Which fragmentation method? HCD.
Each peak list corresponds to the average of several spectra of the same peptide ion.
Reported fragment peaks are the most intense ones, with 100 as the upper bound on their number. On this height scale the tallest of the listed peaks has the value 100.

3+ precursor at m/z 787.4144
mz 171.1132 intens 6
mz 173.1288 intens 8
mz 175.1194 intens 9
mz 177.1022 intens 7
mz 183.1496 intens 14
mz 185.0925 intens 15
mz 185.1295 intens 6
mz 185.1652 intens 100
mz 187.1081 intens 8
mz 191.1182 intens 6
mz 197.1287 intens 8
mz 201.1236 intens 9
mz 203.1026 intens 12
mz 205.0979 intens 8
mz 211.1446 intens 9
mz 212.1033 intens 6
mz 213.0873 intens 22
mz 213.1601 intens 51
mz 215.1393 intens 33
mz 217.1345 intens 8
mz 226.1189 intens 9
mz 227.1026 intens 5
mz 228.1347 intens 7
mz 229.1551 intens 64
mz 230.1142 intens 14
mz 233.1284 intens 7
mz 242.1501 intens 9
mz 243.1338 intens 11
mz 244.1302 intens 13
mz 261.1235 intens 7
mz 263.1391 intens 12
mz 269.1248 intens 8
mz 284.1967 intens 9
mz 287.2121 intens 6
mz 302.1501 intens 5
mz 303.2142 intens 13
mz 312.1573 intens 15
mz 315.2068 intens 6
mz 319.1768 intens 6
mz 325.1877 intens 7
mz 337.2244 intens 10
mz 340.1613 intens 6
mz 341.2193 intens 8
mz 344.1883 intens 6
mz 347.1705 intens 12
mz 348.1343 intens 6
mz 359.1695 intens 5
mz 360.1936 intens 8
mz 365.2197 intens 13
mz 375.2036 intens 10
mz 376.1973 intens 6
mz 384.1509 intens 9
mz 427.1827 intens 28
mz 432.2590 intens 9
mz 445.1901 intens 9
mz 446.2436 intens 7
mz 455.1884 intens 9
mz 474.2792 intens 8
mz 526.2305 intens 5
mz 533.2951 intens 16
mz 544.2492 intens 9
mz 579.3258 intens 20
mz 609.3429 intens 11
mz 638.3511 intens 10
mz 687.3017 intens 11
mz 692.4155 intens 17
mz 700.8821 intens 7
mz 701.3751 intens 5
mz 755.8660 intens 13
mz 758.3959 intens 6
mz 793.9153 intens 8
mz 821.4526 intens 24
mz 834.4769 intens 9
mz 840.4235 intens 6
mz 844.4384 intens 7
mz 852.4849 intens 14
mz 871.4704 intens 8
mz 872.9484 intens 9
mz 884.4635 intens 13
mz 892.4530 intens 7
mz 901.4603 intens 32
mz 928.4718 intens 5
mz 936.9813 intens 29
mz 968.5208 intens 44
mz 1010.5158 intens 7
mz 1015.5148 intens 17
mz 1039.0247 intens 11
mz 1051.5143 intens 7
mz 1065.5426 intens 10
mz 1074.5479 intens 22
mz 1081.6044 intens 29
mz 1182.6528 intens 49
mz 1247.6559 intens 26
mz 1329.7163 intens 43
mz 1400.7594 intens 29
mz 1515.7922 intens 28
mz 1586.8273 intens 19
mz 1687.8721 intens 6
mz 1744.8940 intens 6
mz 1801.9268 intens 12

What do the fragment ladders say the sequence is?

The 3+ precursor at m/z 787.4144 corresponds to a neutral mass of 2359.221 Da.

Reading from the C-terminal end, the y series starts at water plus a proton (19.018):
y2 303.2142: +284.1964 = a gap (could be K + R, in either order)
y3 432.2590: +129.0448 = E
y4 579.3258: +147.0668 = F
y5 692.4155: +113.0897 = L/I
y6 821.4526: +129.0371 = E
y7 968.5208: +147.0682 = F
y8 1081.6044: +113.0836 = L/I
y9 1182.6528: +101.0484 = T
y10 1329.7163: +147.0635 = F
y11 1400.7594: +71.0431 = A
y12 1515.7922: +115.0328 = D
y13 1586.8273: +71.0351 = A
y14 1687.8721: +101.0448 = T
y15 1744.8940: +57.0219 = G
y16 1801.9268: +57.0328 = G
Last y ion to whole peptide (MH+): 558.30 = residues left unassigned

We read the b series from the N-terminus, starting from a proton (1.007):
b2 213.1601: +212.1528 = a gap (could be L/I + V, in either order)
b3 284.1967: +71.0366 = A
b4 341.2193: +57.0226 = G

b 341.2193 plus y 1801.9268 differs from the neutral mass plus two protons by 218.09 = a gap (could be A + F, or A + M(+15.99), or M + S, in either order)

Result: [212.1528 Da]AG[218.09 Da]GGTADAFTLFELFE[284.1964 Da], incomplete where a mass is shown. Mass does not tell L from I, so L stands for either.

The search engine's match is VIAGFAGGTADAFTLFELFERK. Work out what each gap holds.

VI weighs 212.152, for the gap of 212.1528.
FA weighs 218.106, for the gap of 218.09.
RK weighs 284.196, for the gap of 284.1964.
Peptide mass: 2359.221 Da (calculated).

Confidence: 99%
Identified fragments: internal GF-CO (177.10) | internal IA (185.13) | a2 (185.17) | internal TL-H2O (197.13) | internal GF (205.10) | internal GTA-H2O (212.10) | b2 (213.16) | internal TL (215.14) | internal GTA (230.11) | internal IAG (242.15) | internal EL (243.13) | b3 (284.20) | y2 (303.21) | b4 (341.22) | internal AGFA (347.17) | y3 (432.26) | y4 (579.33) | y5 (692.42) | y11(2+) (700.88) | y11(2+) 13C (701.38) | y12(2+) (758.40) | y13(2+) (793.92) | y6 (821.45) | y14(2+) (844.44) | y15(2+) (872.95) | y16-H2O(2+) (892.45) | y16(2+) (901.46) | y17-NH3(2+) (928.47) | y17(2+) (936.98) | y7 (968.52) | y18(2+) (1010.52) | y19(2+) (1039.02) | y20-H2O(2+) (1065.54) | y20(2+) (1074.55) | y8 (1081.60) | y9 (1182.65) | y10 (1329.72) | y11 (1400.76) | y12 (1515.79) | y13 (1586.83) | y14 (1687.87) | y15 (1744.89) | y16 (1801.93)